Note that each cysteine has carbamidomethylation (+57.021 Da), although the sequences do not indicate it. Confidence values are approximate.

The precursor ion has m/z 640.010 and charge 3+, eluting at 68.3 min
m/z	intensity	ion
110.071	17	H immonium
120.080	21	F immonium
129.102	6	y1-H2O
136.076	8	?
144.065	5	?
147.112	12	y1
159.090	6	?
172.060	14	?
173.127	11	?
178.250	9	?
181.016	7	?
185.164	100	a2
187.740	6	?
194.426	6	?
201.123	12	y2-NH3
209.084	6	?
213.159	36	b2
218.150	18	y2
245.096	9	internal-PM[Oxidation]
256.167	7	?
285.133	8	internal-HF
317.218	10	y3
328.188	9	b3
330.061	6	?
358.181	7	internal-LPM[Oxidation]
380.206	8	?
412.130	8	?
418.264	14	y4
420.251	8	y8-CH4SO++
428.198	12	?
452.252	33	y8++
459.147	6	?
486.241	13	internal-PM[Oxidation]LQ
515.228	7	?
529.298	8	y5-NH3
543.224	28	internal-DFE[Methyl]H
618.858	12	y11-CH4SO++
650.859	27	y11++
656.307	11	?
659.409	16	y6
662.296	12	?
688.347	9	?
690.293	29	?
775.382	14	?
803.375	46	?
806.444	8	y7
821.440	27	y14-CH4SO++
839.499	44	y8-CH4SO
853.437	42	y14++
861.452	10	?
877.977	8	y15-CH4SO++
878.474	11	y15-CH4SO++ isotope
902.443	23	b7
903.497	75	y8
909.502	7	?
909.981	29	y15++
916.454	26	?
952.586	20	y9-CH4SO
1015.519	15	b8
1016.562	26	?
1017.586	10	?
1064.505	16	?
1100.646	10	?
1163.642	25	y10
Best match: VLDFE[Methyl]HFLPM[Oxidation]LQTVAK (good)
Mods: methylation on E5 and oxidation on M10; Elemental formula: C90H140N20O24S; Explained intensity: 68%; Protein match: Myosin light polypeptide 6 (MYL6, P60660); Location: 64-79; Precursor neutral mass: 1917.008 Da

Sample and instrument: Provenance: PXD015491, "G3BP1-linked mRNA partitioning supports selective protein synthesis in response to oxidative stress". Biological source: Homo sapiens. Experimental condition: strain: PC-3; material: cells; extract: streptavidin pull-down of APEX-biotinylated proteins; silac mix: light empty-vector APEX control and heavy APEX-G3BP1. The protease here was trypsin. The measurements used Orbitrap Fusion Lumos as the mass spectrometer and HCD for fragmentation.